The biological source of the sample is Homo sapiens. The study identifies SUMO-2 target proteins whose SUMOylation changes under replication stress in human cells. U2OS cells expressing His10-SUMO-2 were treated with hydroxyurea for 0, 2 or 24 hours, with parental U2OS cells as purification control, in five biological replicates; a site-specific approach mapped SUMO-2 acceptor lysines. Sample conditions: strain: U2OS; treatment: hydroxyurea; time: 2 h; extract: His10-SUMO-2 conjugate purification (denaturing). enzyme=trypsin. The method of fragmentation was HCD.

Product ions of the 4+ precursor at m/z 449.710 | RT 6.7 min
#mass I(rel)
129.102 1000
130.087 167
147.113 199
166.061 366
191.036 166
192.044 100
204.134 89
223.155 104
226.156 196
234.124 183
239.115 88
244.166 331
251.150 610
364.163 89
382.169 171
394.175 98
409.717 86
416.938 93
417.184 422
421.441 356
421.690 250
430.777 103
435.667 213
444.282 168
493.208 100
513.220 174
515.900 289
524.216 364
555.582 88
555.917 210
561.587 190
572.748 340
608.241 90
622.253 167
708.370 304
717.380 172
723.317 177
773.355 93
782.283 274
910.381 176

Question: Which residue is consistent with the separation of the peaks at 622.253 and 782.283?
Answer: Peak-to-peak difference 160.030; matches cysteine (C) with carbamidomethylation, residue mass 160.031.

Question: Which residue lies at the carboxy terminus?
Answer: Lysine, i.e. K.

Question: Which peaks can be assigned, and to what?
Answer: 147.113 = y1, 204.134 = y2, 364.163 = y3, 493.208 = y4, 622.253 = y5, 782.283 = y6, 910.381 = y7, 524.216 = y8²⁺, 572.748 = y9²⁺, 382.169 = y9³⁺, 773.355 = y13²⁺, 515.900 = y13³⁺, 561.587 = y14³⁺, 421.441 = y14⁴⁺, 251.150 = b2, 129.102 = y1-H2O, 130.087 = y1-NH3, 223.155 = a2, 421.690 = y14⁴⁺ iso1

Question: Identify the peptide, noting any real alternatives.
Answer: IHTGDKPHKC[Carbamidomethyl]EEC[Carbamidomethyl]GK (very high)